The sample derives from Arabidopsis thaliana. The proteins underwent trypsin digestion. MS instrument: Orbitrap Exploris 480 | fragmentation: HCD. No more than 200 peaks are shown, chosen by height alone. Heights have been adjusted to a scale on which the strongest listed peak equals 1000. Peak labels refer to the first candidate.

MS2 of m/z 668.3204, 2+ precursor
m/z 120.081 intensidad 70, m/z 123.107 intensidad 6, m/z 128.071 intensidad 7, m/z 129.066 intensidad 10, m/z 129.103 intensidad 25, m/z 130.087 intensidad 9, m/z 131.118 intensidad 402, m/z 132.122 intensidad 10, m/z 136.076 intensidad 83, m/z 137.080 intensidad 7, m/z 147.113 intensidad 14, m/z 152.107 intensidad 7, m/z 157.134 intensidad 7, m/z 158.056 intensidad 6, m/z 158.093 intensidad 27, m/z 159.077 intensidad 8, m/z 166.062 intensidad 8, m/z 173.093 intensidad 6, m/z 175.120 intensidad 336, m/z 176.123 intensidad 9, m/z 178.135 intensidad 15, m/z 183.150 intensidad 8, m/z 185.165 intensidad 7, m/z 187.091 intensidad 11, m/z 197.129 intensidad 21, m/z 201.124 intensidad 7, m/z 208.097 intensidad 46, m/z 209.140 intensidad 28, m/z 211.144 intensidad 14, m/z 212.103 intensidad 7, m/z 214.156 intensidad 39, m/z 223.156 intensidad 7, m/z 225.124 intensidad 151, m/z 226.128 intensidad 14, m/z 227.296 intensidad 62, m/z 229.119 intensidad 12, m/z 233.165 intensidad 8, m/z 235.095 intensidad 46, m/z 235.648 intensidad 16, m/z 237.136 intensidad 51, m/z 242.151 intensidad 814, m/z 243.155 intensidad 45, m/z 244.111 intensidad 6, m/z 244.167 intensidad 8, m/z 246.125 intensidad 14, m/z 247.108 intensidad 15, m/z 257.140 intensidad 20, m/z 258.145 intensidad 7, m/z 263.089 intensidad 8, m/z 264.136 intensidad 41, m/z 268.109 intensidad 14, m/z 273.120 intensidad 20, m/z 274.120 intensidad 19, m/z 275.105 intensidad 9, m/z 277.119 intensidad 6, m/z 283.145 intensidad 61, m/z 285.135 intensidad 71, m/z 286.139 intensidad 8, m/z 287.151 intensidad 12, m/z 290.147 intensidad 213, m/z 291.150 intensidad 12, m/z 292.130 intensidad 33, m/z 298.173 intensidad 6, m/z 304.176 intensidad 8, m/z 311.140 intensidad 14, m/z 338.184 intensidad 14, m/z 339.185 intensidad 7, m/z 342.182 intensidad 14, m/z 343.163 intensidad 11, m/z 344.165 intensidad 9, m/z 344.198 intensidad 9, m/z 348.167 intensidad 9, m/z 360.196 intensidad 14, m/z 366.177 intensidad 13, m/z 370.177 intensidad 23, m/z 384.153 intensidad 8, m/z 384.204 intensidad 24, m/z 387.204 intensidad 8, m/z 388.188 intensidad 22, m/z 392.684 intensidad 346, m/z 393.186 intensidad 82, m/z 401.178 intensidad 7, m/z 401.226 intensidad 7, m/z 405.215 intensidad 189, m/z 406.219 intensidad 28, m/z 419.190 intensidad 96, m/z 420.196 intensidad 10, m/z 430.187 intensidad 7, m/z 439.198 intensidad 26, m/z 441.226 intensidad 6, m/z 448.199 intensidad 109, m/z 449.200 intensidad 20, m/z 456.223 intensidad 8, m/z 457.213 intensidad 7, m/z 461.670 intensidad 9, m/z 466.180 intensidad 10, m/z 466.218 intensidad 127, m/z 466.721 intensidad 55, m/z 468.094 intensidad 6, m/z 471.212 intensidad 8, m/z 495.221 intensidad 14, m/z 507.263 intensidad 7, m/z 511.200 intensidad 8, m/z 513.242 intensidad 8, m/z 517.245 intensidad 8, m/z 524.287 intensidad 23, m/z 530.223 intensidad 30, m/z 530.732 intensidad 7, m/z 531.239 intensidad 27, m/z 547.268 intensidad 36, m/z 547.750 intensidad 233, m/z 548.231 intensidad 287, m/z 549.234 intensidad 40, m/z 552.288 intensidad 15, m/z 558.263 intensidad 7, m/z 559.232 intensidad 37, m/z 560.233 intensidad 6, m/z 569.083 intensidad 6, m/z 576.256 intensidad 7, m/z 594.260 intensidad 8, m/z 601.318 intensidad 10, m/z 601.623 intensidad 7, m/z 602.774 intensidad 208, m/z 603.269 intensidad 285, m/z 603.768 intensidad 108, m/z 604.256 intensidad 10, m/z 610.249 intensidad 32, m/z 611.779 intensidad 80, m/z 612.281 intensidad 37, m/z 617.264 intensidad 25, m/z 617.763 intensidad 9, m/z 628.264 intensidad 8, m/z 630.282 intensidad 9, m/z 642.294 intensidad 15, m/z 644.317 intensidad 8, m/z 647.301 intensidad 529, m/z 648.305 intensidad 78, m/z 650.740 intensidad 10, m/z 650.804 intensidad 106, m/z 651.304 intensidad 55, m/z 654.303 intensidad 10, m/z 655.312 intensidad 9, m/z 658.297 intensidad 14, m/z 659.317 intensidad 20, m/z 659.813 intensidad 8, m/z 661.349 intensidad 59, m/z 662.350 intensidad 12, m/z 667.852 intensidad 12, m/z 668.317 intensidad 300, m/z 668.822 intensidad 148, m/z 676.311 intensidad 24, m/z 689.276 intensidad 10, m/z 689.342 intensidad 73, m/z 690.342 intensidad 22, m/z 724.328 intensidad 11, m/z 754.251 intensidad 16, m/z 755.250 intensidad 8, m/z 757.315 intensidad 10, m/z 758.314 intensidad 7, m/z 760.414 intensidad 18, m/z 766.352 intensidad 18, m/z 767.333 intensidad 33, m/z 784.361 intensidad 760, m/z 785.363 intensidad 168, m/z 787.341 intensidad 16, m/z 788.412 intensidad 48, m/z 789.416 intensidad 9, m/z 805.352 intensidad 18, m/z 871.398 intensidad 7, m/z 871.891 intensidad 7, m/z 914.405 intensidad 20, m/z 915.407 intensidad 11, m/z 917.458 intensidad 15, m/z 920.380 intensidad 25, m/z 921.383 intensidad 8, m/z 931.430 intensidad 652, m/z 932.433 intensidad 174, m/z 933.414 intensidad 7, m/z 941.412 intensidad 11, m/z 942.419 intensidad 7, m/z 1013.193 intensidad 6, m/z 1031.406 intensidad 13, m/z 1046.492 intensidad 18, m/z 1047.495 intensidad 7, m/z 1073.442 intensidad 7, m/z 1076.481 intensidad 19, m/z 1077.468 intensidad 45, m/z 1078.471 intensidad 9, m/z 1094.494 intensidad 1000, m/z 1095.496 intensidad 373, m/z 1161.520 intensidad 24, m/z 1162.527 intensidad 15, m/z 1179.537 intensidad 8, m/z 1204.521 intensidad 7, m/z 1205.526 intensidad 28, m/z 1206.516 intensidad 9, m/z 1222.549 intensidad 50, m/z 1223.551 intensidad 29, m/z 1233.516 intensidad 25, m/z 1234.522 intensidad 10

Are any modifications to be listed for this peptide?
None to report.

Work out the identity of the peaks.
175.120 -> y1, 290.147 -> y2, 419.190 -> y3, 548.231 -> y4, 647.301 -> y5, 784.361 -> y6, 392.684 -> y6^2, 931.430 -> y7, 466.218 -> y7^2, 1094.494 -> y8, 547.750 -> y8^2, 1222.549 -> y9, 611.779 -> y9^2, 242.151 -> b2, 405.215 -> b3, 552.288 -> b4, 689.342 -> b5, 788.412 -> b6, 917.458 -> b7, 1046.492 -> b8, 1161.520 -> b9, 158.093 -> y1-NH3, 273.120 -> y2-NH3, 401.178 -> y3-H2O, 530.223 -> y4-H2O, 766.352 -> y6-H2O, 767.333 -> y6-NH3, 914.405 -> y7-NH3, 457.213 -> y7-H2O^2, 1076.481 -> y8-H2O, 1077.468 -> y8-NH3, 1205.526 -> y9-NH3, 602.774 -> y9-H2O^2, 603.269 -> y9-NH3^2, 225.124 -> b2-NH3, 387.204 -> b3-H2O, 388.188 -> b3-NH3, 214.156 -> a2, 524.287 -> a4, 661.349 -> a5, 760.414 -> a6, 659.317 -> parent-H2O^2, 201.124 -> int. VE-CO, 209.140 -> int. HV-CO, 229.119 -> int. VE, 237.136 -> int. HV, 257.140 -> int. FH-CO, 264.136 -> int. QY-CO, 283.145 -> int. YF-CO, 285.135 -> int. FH, 292.130 -> int. QY, 311.140 -> int. YF, 348.167 -> int. HVE-H2O, 366.177 -> int. HVE, 384.204 -> int. FHV, 439.198 -> int. QYF, 448.199 -> int. YFH, 495.221 -> int. HVEE, 547.268 -> int. YFHV, 576.256 -> int. QYFH, 120.081 -> imm F, 136.076 -> imm Y, 137.080 -> imm Y+i, 176.123 -> y1+i, 226.128 -> b2-NH3+i, 243.155 -> b2+i, 258.145 -> int. FH-CO+i, 286.139 -> int. FH+i, 291.150 -> y2+i, 393.186 -> y6^2+i, 406.219 -> b3+i, 420.196 -> y3+i, 449.200 -> int. YFH+i, 466.721 -> y7^2+i, 549.234 -> y4+i, 603.768 -> y9-NH3^2+i, 612.281 -> y9^2+i, 648.305 -> y5+i, 659.813 -> parent-H2O^2+i, 662.350 -> a5+i, 690.342 -> b5+i, 785.363 -> y6+i, 789.416 -> b6+i, 915.407 -> y7-NH3+i, 932.433 -> y7+i, 1047.495 -> b8+i, 1078.471 -> y8-NH3+i, 1095.496 -> y8+i, 1162.527 -> b9+i, 1223.551 -> y9+i

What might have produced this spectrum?
LQYFHVEEDR
Chance of being right: 99%
Runners-up: n/a

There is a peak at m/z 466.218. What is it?
The signal at m/z 466.218 corresponds to y7^2, namely the last 7 residues (FHVEEDR), charge 2+.